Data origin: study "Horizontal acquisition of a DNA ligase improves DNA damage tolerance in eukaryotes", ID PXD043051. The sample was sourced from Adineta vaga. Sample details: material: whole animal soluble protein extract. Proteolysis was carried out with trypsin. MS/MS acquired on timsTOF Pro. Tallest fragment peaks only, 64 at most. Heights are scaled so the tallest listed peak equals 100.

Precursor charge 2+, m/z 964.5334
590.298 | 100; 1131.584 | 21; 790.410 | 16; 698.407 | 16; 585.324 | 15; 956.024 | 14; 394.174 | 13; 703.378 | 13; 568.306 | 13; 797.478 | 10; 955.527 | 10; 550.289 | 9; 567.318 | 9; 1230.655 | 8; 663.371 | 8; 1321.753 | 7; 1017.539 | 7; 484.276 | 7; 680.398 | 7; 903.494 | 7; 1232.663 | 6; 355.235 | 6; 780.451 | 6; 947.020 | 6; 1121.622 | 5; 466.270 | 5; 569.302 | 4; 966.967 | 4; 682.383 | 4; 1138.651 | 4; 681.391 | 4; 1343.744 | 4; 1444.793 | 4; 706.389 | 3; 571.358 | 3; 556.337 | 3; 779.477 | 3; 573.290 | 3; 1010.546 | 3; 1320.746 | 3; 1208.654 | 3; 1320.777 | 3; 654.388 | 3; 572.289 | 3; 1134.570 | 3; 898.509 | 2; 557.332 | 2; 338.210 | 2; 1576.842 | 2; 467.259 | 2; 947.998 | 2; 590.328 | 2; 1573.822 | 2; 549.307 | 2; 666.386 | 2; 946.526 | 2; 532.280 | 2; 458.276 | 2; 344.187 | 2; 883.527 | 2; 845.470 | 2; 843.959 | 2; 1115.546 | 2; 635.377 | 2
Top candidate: QILETLVNNLSIPVSC[+57.0215]K (confidence 99%)
Calculated mass: 1927.0448 Da
Share of listed intensity explained: 80%
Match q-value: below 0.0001
Order not fixed by the main ion series: Q1-I2, P13-V14, S15-K17
What each peak is: 338.210 b3-NH3; 355.235 b3; 394.174 y3; 466.270 b4-H2O; 484.276 b4; 557.332 a5; 567.318 b5-H2O; 568.306 b5-NH3; 572.289 y5-H2O; 585.324 b5; 590.298 y5; 663.371 y12-H2O 2+; 680.398 b6-H2O; 681.391 b6-NH3; 698.407 b6; 703.378 y6; 779.477 b7-H2O; 780.451 b7-NH3; 790.410 y7; 797.478 b7; 843.959 y15 2+; 903.494 y8; 955.527 parent-H2O 2+; 956.024 parent-NH3 2+; 1017.539 y9; 1121.622 b10-NH3; 1131.584 y10; 1138.651 b10; 1208.654 b11-NH3; 1230.655 y11; 1320.746 b12-H2O; 1321.753 b12-NH3; 1343.744 y12; 1444.793 y13; 1573.822 y14